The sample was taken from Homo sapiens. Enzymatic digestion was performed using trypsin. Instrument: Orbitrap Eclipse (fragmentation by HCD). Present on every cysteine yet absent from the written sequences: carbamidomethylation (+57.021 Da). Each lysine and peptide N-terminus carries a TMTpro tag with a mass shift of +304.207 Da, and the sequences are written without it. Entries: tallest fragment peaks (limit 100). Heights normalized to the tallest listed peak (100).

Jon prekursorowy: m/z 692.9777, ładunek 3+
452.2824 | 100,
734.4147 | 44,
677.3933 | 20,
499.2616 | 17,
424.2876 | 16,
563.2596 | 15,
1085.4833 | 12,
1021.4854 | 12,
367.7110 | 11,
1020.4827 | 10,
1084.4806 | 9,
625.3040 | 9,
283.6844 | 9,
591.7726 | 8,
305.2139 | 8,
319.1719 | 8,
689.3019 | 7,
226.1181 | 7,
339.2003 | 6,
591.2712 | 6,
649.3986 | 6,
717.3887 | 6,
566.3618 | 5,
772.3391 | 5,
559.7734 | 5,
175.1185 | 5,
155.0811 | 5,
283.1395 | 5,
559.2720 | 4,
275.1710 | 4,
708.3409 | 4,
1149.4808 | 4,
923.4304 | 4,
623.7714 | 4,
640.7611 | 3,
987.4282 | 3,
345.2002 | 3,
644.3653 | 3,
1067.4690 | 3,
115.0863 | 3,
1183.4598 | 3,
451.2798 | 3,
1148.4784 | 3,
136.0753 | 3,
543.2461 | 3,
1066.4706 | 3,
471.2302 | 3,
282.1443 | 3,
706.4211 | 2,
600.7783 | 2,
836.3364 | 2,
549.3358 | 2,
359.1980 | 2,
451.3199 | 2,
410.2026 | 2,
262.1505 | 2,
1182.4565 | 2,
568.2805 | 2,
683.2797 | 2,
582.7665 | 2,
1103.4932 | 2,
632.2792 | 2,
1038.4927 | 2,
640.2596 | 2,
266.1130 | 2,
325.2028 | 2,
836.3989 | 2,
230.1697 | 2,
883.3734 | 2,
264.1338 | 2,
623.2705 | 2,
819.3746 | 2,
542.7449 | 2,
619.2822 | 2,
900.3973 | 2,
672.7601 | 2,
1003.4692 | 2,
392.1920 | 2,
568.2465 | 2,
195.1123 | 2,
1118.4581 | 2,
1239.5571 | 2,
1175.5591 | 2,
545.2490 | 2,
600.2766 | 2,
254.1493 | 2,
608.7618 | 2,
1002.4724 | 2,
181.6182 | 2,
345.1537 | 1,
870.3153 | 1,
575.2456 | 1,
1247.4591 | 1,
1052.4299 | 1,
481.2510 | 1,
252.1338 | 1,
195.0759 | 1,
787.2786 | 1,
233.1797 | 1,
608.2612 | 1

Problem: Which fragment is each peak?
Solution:
y1 +R 175.1185
y2 +S 262.1505
y3 +G 319.1719
y5 +PM(ox) 563.2596
y7 +GS(ph) 787.2786
b1 +F 452.2824
b2 +P 549.3358
b3 +Q 677.3933
b4 +G 734.4147
y5-CH4SO 499.2616
y5-H2O 545.2490
y6-H3PO4 632.2792
y7-H3PO4 689.3019
y7-H3PO4^2+ 345.1537
y8-H3PO4 836.3364
y8-CH4SO 870.3153
y11-H3PO4 1148.4784
y11-CH4SO 1182.4565
y12-H3PO4^2+ 623.2705
b4-NH3 717.3887
a1 424.2876
a3 649.3986
a4 706.4211
int GP 155.0811
int PP 195.1123
int PQ 226.1181
int GPP 252.1338
int PPS-H2O 264.1338
int PPS 282.1443
int PQG 283.1395
int PPSQ 410.2026
intact tag 305.2139
y11-H3PO4 iso1 1149.4808
y11-CH4SO iso1 1183.4598

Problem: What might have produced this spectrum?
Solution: FPQGPPSQM(ox)GS(ph)PM(ox)GSR 0.99